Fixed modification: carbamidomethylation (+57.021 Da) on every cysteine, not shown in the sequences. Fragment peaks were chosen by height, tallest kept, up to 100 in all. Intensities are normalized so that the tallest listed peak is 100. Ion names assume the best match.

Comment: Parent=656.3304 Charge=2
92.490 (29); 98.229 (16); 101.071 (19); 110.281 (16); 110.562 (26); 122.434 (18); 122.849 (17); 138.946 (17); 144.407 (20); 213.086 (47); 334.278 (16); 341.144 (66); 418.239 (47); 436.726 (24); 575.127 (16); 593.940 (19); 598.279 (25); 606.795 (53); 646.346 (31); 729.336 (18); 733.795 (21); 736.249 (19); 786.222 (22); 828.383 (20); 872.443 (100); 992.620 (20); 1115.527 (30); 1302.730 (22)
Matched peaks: 418.239 y4 | 646.346 y6 | 872.443 y8 | 436.726 y8 2+ | 1115.527 y10 | 606.795 y11 2+ | 598.279 y11-NH3 2+ | 341.144 PDQ internal | 101.071 immonium Q
Matches:
- VPDQPELDSVGR [probable, 90%]
Molecular formula: C55H90N16O21 | Monoisotopic mass: 1310.6466 Da | Precursor mass error: -0.3 ppm | Backbone bonds with an ion: 5 of 11 | Protein: Carboxypeptidase A4 (CPA2, A0A671TW43) | Protein positions: 356-367 | Protein's organism: Sparus aurata | Precursor neutral mass: 1310.646 Da

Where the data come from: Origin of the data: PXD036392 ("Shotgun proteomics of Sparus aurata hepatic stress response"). The sample under study is from Sparus aurata. Conditions of this sample: material: liver; trial: overcrowding; time: 54 days. Digest: trypsin. For these measurements the instrument was Q Exactive.